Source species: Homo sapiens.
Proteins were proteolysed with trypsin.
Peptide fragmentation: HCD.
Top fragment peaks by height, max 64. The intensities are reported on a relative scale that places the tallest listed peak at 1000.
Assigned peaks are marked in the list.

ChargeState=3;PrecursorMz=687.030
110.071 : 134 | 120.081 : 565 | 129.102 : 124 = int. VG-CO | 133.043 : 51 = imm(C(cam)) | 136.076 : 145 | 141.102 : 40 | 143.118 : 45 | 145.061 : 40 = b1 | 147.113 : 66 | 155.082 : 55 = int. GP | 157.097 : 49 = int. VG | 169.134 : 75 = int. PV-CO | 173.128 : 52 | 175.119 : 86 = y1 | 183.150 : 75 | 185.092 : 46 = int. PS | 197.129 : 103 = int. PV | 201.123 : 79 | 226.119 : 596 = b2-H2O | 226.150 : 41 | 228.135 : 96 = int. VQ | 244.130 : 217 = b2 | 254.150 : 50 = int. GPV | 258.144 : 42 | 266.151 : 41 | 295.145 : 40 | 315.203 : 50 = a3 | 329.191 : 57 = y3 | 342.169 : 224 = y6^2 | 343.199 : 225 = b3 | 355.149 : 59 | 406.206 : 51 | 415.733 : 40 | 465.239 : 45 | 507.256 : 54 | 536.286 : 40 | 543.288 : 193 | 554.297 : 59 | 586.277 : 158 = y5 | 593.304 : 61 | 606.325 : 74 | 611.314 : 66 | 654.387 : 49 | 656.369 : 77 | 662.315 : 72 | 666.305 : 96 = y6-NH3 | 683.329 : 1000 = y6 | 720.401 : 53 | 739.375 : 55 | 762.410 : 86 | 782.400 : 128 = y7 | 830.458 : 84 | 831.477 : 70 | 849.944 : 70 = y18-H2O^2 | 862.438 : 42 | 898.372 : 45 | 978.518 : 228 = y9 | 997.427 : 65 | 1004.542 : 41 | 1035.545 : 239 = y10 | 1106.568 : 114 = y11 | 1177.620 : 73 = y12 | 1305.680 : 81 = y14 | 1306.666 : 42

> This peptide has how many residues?
Its length is 21 residues.

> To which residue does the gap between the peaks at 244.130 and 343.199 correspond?
Between the peaks lies a gap of 99.069, matching valine (V), for which the residue mass is 99.068.

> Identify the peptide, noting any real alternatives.
[Carbamyl]-TVVQPSVGAAAGPVVPPC[Carbamidomethyl]PGR, high, 90%

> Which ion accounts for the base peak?
m/z 683.329 is labelled y6, which refers to the last 6 residues (PPCPGR), charge 1+.

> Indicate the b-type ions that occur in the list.
b1, b2 and b3.

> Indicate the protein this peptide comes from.
Alpha-2-HS-glycoprotein (AHSG, P02765), residues 341 to 361.